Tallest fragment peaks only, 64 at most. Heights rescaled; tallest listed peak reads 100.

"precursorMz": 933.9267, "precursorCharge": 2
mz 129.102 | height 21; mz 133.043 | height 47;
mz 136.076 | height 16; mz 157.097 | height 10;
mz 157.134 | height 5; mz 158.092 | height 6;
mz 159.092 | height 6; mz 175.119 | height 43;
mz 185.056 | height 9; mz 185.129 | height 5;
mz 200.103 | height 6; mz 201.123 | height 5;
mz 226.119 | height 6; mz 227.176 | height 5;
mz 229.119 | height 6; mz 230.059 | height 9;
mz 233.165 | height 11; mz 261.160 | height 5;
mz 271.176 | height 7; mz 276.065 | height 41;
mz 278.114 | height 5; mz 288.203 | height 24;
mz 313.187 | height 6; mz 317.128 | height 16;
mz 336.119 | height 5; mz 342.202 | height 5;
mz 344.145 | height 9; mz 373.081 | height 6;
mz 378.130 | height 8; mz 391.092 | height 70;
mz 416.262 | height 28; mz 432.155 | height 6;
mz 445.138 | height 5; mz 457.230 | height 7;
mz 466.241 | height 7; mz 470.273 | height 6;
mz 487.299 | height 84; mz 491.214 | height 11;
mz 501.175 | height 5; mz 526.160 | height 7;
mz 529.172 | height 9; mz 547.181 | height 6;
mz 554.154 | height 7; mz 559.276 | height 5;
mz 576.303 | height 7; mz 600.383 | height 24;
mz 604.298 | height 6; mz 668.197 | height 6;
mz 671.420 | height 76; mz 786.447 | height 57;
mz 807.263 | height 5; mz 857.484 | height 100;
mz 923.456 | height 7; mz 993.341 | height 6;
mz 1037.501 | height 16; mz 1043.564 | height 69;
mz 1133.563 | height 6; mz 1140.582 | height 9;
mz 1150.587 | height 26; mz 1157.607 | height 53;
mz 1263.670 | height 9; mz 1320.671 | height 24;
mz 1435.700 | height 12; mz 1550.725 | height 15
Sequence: GVC(cam)DDYNWADAIAQLR
Match confidence: near certain, 99%
Formula: C80H119N23O27S; Cleavages seen: 14 of 15; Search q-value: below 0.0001; Observed mass: 1865.839 Da
Assignments:
mz,ion
129.10,a2
133.04,immonium C(cam)
136.08,immonium Y
157.10,b2
157.13,AI-CO internal
158.09,y1-NH3
159.09,immonium W
175.12,y1
185.13,AI internal
200.10,AQ internal
271.18,y2-NH3
276.07,C(cam)D internal
278.11,YN internal
288.20,y2
313.19,IAQ internal
317.13,b3
391.09,C(cam)DD internal
416.26,y3
432.16,b4
470.27,y4-NH3
487.30,y4
529.17,b5-H2O
547.18,b5
554.15,C(cam)DDY internal
600.38,y5
671.42,y6
786.45,y7
807.26,b7-NH3
857.48,y8
993.34,b8-NH3
1043.56,y9
1140.58,y10-NH3
1157.61,y10
1320.67,y11
1435.70,y12
1550.73,y13
Probably mixed in: LFDDLILNTQEVYQR [z=2] - b2 261.16, y3 466.24, b4 491.21, b5 604.30, y7 923.46, y8 1037.50, y9 1150.59, y10 1263.67

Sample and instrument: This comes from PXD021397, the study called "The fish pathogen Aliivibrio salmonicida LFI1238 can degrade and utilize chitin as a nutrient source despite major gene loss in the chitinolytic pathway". Species of origin: Aliivibrio salmonicida LFI1238. Cultures in minimal medium with 1% beta-chitin harvested at mid-exponential phase; supernatant, pellet and chitin-bound fractions; BugBuster lysis, TCA precipitation, short SDS-gel cleanup, in-gel trypsin digestion, C18 ZipTip; label-free LC-MS/MS on Q Exactive. Sample conditions: strain: LFI1238; medium: minimal medium with 1% beta-chitin as sole carbon source; time: mid-exponential phase. The proteins had been digested by trypsin. Spectra were acquired by HCD fragmentation; the instrument was Q Exactive.